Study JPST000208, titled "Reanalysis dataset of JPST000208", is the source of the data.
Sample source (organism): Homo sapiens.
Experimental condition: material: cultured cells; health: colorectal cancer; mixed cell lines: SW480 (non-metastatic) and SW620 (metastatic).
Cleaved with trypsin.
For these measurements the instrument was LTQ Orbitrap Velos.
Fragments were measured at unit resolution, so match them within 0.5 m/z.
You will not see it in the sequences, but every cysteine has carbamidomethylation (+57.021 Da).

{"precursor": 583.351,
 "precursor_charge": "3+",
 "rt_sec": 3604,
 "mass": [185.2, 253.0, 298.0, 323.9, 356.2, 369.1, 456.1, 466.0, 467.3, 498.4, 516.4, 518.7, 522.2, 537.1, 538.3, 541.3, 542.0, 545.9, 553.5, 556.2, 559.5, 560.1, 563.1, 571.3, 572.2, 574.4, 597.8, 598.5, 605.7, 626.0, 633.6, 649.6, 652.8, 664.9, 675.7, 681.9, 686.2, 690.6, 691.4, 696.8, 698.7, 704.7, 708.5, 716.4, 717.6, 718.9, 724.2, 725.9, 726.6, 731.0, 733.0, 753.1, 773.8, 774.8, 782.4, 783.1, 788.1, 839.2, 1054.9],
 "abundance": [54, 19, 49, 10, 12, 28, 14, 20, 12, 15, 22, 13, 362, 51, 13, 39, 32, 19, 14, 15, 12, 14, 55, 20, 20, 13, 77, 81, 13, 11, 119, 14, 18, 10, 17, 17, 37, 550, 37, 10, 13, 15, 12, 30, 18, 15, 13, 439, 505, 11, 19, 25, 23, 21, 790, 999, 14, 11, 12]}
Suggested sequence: ALLANALTSALRLHQR
Conf.: 99%
Not ruled out: nothing close
Calculated monoisotopic mass: 1747.0217 Da; Intensity explained: 53%; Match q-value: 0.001; Protein: Transmembrane protein 33 (TMEM33, P57088); Protein positions: 58-73; Organism: Homo sapiens; Measured neutral mass: 1747.031 Da; Order not fixed by the main ion series: A1-L2, T8-R12, L13-R16
Fragment assignments: y9++ 541.3, y10++ 597.8, y11++ 633.6, y12++ 690.6, y13++ 725.9, y14++ 782.4, y14+++ 522.2, b2 185.2, b3 298.0, b4 369.1, b12++ 598.5, b5-NH3 466.0